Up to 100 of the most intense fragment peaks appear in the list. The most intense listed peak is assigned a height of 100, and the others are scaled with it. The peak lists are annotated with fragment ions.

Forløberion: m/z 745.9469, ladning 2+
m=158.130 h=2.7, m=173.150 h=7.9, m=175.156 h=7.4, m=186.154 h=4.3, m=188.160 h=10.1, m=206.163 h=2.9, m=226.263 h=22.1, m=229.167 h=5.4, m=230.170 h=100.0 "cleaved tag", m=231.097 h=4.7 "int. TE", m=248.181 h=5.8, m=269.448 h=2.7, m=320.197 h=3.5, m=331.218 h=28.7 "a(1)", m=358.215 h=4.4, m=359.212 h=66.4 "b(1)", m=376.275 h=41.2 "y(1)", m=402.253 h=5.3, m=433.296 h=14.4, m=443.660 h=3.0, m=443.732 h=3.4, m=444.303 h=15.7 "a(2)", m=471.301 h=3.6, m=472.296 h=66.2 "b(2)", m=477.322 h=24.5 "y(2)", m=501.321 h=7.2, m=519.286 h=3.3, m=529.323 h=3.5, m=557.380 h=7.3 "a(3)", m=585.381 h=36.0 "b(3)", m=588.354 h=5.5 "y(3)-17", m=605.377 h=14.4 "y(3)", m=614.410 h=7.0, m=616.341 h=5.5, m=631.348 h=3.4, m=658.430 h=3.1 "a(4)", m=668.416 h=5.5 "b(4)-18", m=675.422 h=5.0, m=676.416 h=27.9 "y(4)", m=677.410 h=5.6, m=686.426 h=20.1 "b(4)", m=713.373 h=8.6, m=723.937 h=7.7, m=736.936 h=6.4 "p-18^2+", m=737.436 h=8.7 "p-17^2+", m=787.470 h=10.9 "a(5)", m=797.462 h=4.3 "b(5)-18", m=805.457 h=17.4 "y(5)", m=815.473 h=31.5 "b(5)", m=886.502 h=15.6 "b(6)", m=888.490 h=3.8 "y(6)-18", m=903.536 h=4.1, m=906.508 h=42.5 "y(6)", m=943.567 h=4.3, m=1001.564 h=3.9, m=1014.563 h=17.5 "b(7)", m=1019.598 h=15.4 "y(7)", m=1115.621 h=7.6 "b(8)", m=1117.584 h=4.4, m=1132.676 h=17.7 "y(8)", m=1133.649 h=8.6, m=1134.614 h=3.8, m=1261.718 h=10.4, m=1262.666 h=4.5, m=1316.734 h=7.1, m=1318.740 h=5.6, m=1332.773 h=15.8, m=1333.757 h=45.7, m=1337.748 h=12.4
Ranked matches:
#1 [TMT6plex]-ELITEAQTK[TMT6plex]: 0.99
Modifications: a TMT 6/10/11-plex tag on the N-terminus and a TMT 6/10/11-plex tag on K9 | Formula: C60[13C]8H117N13[15N]2O21 | Calculated monoisotopic mass: 1489.8758 Da | Matched intensity: 69% | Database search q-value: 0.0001 | Protein's organism: Homo sapiens | Residues whose order the peaks leave open: none

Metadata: Material from Homo sapiens was analysed. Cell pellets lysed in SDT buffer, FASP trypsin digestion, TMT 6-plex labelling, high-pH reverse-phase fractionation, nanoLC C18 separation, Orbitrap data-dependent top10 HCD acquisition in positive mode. Conditions of this sample: strain: SaOS-2; material: osteosarcoma cells; tmt mix: MST4 overexpression and empty vector control, three replicates each. The proteins were cleaved with trypsin. Precursors were fragmented using HCD; instrument: Orbitrap Fusion.